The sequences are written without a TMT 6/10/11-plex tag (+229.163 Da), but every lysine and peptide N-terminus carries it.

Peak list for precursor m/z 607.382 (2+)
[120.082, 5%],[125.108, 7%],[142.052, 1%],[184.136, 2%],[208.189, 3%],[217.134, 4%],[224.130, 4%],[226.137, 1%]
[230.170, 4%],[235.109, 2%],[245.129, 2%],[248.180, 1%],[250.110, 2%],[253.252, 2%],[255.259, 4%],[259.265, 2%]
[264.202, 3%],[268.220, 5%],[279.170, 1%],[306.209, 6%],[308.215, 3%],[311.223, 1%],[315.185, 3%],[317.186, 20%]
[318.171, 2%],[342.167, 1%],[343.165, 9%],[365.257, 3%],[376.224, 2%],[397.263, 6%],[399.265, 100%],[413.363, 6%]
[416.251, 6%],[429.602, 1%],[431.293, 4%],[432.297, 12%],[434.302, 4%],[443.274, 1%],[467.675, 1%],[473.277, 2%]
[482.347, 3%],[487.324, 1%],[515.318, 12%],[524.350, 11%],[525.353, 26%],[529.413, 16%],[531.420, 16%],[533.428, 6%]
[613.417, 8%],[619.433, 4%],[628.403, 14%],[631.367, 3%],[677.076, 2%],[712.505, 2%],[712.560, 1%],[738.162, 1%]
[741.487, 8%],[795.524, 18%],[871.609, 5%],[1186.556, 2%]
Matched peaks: 279.170 is y2 | 376.224 is y3 | 473.277 is y4 | 416.251 is b1 | 515.318 is b2 | 628.403 is b3 | 741.487 is b4 | 487.324 is a2 | 120.082 is Imm-F | 230.170 is intact tag
Match: WVILPPFL
Confidence: 90%
Modified residues: only the fixed ones | Chemical formula: C61[13C]4H97N10[15N]O11 | Theoretical neutral mass: 1212.7474 Da | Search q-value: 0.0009 | Measured neutral mass: 1212.749 Da | Residues the ladder does not order: F7-L8

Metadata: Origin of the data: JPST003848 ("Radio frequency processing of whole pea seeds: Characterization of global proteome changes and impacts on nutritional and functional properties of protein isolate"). The origin of the sample is Lathyrus oleraceus subsp. oleraceus. Sample conditions: material: seed protein isolate. The protease here was trypsin. These spectra were measured on Q Exactive.